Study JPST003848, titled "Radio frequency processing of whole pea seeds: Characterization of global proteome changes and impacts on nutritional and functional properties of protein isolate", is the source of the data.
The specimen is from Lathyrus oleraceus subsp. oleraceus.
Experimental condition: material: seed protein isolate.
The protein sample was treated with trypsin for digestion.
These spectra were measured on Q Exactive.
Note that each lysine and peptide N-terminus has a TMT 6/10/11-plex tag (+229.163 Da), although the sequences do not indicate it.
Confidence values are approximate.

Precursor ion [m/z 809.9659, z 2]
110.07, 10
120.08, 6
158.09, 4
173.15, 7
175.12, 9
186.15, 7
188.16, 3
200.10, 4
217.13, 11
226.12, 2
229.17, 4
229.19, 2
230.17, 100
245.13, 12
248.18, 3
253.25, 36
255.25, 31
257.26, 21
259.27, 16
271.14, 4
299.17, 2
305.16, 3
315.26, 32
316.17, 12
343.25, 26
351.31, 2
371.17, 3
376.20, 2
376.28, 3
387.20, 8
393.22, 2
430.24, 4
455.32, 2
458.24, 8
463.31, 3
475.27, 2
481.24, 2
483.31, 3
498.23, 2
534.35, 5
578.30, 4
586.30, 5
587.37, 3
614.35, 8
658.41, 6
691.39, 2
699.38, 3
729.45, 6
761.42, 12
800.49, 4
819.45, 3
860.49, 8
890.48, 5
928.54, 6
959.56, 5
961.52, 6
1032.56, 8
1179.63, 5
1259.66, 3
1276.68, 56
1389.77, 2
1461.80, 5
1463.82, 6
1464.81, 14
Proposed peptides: {"LPFAAAQIGQAFR": "very strong, 99%"}
Mods: only the fixed ones | Chemical formula: C73[13C]4H120N19[15N]O18 | Mass error: -1.3 ppm | Explained intensity: 56% | Cleavages seen: 10 of 12 | Protein: glycine--tRNA ligase (KIW84_036266, A0A9D4Y4F8) | Protein positions: 306-318 | Protein's organism: Pisum sativum | Observed mass: 1617.917 Da | Stretches of unproven order: G9-Q10, A11-F12
Peak identities:
110.07, 10 = n/a
120.08, 6 = imm. F
158.09, 4 = y1-NH3
173.15, 7 = n/a
175.12, 9 = y1
186.15, 7 = n/a
188.16, 3 = n/a
200.10, 4 = n/a
217.13, 11 = n/a
226.12, 2 = n/a
229.17, 4 = n/a
229.19, 2 = n/a
230.17, 100 = tag ion
245.13, 12 = n/a
248.18, 3 = n/a
253.25, 36 = n/a
255.25, 31 = n/a
257.26, 21 = n/a
259.27, 16 = n/a
271.14, 4 = int AAQ
299.17, 2 = int QIG
305.16, 3 = y2-NH3
315.26, 32 = a1
316.17, 12 = int PFA
343.25, 26 = b1
351.31, 2 = n/a
371.17, 3 = n/a
376.20, 2 = y3-NH3
376.28, 3 = n/a
387.20, 8 = int PFAA
393.22, 2 = y3
430.24, 4 = n/a
455.32, 2 = n/a
458.24, 8 = int PFAAA
463.31, 3 = n/a
475.27, 2 = n/a
481.24, 2 = n/a
483.31, 3 = n/a
498.23, 2 = n/a
534.35, 5 = n/a
578.30, 4 = y5
586.30, 5 = int PFAAAQ
587.37, 3 = b3
614.35, 8 = n/a
658.41, 6 = b4
691.39, 2 = y6
699.38, 3 = n/a
729.45, 6 = b5
761.42, 12 = n/a
800.49, 4 = b6
819.45, 3 = y7
860.49, 8 = n/a
890.48, 5 = y8
928.54, 6 = b7
959.56, 5 = n/a
961.52, 6 = y9
1032.56, 8 = y10
1179.63, 5 = y11
1259.66, 3 = y12-NH3
1276.68, 56 = y12
1389.77, 2 = n/a
1461.80, 5 = n/a
1463.82, 6 = n/a
1464.81, 14 = n/a